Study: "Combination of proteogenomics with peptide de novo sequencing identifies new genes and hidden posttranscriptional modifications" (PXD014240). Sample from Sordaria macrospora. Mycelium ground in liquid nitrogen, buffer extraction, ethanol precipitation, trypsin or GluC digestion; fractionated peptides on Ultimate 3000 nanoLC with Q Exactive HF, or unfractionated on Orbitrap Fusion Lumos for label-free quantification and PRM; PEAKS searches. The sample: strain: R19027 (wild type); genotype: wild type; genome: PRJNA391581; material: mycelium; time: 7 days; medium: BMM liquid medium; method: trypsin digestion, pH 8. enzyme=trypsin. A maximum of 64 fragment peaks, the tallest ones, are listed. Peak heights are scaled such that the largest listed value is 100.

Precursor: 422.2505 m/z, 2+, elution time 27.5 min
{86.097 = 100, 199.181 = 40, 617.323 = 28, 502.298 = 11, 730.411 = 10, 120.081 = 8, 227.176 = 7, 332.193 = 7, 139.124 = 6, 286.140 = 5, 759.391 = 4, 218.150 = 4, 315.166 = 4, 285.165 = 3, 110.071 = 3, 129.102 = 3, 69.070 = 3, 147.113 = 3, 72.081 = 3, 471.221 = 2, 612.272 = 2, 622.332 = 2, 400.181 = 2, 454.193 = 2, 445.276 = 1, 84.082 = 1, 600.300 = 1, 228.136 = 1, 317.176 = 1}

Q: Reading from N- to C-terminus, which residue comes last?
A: Lysine [K].

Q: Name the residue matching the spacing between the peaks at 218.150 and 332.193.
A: Observed difference: 114.043. Matching residue: asparagine (N). Residue mass: 114.043.

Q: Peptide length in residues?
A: 8 residues.

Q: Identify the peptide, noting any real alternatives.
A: ILDGLNAK
Confidence: almost certain

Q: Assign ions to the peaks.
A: imm(L/I) = 86.097 | a2 = 199.181 | y6 = 617.323 | y5 = 502.298 | y7 = 730.411 | b2 = 227.176 | y3 = 332.193 | int. LDG = 286.140 | y2 = 218.150 | y3-NH3 = 315.166 | y1-H2O = 129.102 | y1 = 147.113 | int. DGLN = 400.181 | y4 = 445.276 | imm(K-NH3) = 84.082 | y6-NH3 = 600.300 | int. LN = 228.136

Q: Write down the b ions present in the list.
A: b2.

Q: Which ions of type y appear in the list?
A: y1, y2, y3, y4, y5, y6 and y7.